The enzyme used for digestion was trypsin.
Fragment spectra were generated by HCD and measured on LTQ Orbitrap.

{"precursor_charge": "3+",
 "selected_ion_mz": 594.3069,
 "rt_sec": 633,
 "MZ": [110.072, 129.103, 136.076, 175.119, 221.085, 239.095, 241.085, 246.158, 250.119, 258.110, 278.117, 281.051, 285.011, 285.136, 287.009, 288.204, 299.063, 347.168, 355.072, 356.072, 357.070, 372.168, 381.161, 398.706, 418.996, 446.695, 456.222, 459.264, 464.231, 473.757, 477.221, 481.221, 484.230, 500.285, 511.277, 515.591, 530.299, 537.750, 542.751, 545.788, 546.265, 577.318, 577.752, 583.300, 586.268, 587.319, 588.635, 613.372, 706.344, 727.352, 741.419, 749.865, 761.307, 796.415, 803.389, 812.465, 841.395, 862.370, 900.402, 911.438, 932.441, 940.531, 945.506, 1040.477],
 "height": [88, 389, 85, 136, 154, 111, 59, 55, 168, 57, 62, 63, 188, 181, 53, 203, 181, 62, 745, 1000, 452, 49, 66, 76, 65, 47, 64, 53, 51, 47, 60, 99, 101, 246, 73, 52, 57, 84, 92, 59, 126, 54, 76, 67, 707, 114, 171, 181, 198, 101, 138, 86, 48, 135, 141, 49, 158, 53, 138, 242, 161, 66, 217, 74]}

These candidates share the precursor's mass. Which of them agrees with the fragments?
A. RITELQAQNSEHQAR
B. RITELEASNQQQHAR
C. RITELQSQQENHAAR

Candidate A: RITELQAQNSEHQAR.

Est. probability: 99%
Labelled peaks:
immonium H: 110.072
y1+: 175.119
y2+: 246.158
b4+: 500.285
y4+: 511.277
p-NH3+++: 588.635
b5+: 613.372
y6+: 727.352
b6+: 741.419
b7+: 812.465
y7+: 841.395
b8+: 940.531
y9+: 1040.477